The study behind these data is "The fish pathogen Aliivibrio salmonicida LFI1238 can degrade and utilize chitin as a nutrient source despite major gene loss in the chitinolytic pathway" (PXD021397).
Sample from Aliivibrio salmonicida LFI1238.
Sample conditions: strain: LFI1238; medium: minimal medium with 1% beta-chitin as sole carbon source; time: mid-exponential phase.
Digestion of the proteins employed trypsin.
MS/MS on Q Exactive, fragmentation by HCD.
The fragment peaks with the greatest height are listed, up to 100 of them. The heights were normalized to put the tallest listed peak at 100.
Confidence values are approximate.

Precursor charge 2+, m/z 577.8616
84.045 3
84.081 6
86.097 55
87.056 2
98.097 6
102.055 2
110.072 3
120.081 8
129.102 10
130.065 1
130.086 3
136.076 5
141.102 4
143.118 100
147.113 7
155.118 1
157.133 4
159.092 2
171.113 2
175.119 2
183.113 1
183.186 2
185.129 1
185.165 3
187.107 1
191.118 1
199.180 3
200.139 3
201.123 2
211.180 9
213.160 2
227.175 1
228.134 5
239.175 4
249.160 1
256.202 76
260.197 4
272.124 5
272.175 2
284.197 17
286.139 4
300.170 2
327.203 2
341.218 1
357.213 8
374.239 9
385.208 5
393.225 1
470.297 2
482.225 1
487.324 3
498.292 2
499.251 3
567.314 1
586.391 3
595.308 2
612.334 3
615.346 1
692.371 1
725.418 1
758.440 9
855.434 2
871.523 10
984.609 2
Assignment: [+57.0215]-LLIGDVINIK (probable)
Molecular formula: C53H95N13O15 | Calculated monoisotopic mass: 1153.7071 Da | Mass error: +1.4 ppm | Cleavages seen: 8 of 9 | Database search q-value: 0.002 | Organism: Aliivibrio salmonicida | Precursor neutral mass: 1153.709 Da
Peak identities: imm(K-NH3) 84.081, imm(L/I) 86.097, imm(N) 87.056, y1-H2O 129.102, y1-NH3 130.086, a1 143.118, y1 147.113, b1 171.113, internal VI-CO 185.165, internal LI-CO 199.180, internal IN-CO 200.139, internal VI 213.160, internal LI 227.175, internal IN 228.134, a2 256.202, y2 260.197, internal GDV 272.124, b2 284.197, internal IGD 286.139, internal VIN 327.203, internal INI 341.218, y3-NH3 357.213, y3 374.239, internal IGDV 385.208, y4-NH3 470.297, y4 487.324, y5 586.391, y7 758.440, y8 871.523, y9 984.609